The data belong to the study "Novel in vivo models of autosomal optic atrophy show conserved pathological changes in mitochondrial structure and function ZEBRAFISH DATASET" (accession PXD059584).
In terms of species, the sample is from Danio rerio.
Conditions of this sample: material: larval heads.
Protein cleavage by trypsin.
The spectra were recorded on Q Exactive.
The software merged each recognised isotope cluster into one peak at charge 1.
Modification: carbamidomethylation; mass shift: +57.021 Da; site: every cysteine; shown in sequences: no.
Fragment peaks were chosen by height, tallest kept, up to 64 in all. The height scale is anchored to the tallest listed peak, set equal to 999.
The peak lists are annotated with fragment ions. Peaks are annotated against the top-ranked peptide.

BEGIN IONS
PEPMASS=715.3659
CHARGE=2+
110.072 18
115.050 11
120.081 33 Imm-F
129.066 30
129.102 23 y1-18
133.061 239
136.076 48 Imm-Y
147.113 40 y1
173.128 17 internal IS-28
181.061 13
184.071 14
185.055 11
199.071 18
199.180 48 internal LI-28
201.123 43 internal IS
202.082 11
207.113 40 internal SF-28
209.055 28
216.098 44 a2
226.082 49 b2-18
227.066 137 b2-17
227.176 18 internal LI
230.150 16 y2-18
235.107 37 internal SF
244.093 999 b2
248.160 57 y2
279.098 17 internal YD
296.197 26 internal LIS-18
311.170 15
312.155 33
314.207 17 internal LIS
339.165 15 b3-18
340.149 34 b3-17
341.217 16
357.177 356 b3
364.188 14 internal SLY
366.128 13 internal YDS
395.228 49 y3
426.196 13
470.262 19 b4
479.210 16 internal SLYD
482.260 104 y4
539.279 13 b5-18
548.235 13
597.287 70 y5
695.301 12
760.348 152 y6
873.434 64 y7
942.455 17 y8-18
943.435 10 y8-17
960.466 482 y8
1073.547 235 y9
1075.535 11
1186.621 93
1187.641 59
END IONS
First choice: DQLISLYDSFTK - near certain, 99%
Mods: none
Formula: C65H100N14O22
Theoretical neutral mass: 1428.7137 Da
Mass error: +2.5 ppm
Intensity explained: 84%
Bonds covered: 10 of 11
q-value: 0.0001
Source protein: Apolipoprotein A-IV (apoa4b.1, Q3B7G4)
Location: 242-253